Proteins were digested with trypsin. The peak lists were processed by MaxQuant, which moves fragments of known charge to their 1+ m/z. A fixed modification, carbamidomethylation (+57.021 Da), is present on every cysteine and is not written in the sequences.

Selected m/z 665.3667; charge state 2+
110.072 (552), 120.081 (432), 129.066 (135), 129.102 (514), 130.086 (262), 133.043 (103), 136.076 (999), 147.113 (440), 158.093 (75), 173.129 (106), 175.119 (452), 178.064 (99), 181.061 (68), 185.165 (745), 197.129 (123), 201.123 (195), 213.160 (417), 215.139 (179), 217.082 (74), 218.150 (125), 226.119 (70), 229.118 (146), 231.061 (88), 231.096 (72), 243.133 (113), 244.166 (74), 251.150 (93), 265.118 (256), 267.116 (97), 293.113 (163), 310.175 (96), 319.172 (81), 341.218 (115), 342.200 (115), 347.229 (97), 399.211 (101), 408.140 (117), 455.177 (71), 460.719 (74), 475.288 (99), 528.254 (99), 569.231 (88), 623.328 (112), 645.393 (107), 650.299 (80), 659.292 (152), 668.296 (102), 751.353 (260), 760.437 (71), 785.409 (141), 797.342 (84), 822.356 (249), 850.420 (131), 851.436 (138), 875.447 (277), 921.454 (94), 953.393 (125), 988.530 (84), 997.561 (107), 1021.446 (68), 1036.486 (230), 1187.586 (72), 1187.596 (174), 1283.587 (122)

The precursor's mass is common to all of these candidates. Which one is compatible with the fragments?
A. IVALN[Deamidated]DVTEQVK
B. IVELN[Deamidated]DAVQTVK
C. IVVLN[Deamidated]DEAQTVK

It's B: IVELN[Deamidated]DAVQTVK.

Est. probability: 0.98
Annotation: y1-H2O (129.102), y1-NH3 (130.086), y1 (147.113), a2 (185.165), b2 (213.160), b3 (342.200), y3 (347.229), y4 (475.288), y6 (645.393), y8 (875.447), y9 (988.530)